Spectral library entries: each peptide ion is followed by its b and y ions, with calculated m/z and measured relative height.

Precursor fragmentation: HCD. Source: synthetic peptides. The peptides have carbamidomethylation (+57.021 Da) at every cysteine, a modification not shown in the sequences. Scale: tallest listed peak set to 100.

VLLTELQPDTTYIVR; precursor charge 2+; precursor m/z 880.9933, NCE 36
175.1190 14 y_1
213.1598 41 b_2
274.1874 4 y_2
326.2438 6 b_3
387.2714 3 y_3
427.2915 3 b_4
550.3348 4 y_4
556.3341 5 b_5
651.3824 5 y_5
752.4301 44 y_6
867.4570 6 y_7
964.5098 100 y_8
1092.5684 24 y_9
1205.6525 20 y_10
1334.6951 10 y_11
1435.7427 14 y_12
1548.8268 5 y_13

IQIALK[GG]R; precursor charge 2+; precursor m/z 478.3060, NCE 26
175.1190 22 y_1
242.1499 30 b_2
355.2340 3 b_3
357.7347 9 y_5++
417.2568 40 y_2
421.7640 23 y_6++
426.2711 14 b_4
530.3409 100 y_3
539.3552 3 b_5
601.3780 11 y_4
714.4621 11 y_5
781.4930 3 b_6
842.5207 55 y_6

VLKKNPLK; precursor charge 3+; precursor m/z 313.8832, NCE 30
147.1128 77 y_1
179.1284 18 y_3++
213.1598 5 b_2
260.1969 23 y_2
357.2496 98 y_3
364.2449 47 y_6++
420.7869 46 y_7++
469.3497 4 b_4
471.2926 44 y_4
599.3875 100 y_5
727.4825 40 y_6

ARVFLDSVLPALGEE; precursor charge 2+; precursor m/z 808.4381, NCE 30
148.0604 16 y_1
228.1455 1 b_2
277.1030 6 y_2
334.1245 9 y_3
444.7505 3 b_8++
447.2086 16 y_4
474.2823 2 b_4
501.2926 7 b_9++
518.2457 2 y_5
549.8190 7 b_10++
585.3375 4 b_11++
587.3664 3 b_5
615.2985 73 y_6
641.8795 1 b_12++
670.3903 2 b_13++
702.3933 14 b_6
728.3825 10 y_7
789.4254 6 b_7
888.4938 29 b_8
1001.5778 100 b_9
1169.6677 25 b_11
1282.7518 15 b_12
1339.7732 8 b_13
1468.8158 1 b_14